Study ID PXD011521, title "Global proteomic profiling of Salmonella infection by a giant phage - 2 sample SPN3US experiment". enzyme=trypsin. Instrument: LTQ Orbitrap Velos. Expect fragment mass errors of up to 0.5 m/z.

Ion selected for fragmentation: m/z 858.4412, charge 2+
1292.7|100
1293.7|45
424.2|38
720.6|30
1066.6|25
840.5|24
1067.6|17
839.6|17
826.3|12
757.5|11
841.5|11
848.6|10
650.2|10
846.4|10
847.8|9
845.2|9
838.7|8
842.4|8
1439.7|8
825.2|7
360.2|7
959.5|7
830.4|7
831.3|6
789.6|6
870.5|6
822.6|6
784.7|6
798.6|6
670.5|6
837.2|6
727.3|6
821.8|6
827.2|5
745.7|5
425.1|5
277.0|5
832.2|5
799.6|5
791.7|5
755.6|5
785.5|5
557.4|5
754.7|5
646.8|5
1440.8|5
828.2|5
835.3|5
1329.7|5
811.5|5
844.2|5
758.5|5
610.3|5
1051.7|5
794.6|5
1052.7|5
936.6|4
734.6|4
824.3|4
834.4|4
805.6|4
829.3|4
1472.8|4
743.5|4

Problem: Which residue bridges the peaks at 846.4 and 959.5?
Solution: That is a gap of 113.1, so it matches leucine or isoleucine (L/I) (residue mass 113.1).

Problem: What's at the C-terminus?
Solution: Lysine, symbol K.

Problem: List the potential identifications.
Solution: M[Oxidation]EFPEPVISIAVE[Methyl]PK
Estimated confidence: good
Next best: none found

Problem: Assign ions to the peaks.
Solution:
277.0 → b2+
424.2 → b3+
425.1 → b3+ 13C
557.4 → y5+
650.2 → b5+
670.5 → y6+
720.6 → y13++
757.5 → y7+
758.5 → y7+ 13C
846.4 → b7+
870.5 → y8+
959.5 → b8+
1066.6 → y10+
1067.6 → y10+ 13C
1292.7 → y12+
1293.7 → y12+ 13C
1329.7 → b12+
1439.7 → y13+
1440.8 → y13+ 13C
1472.8 → b13+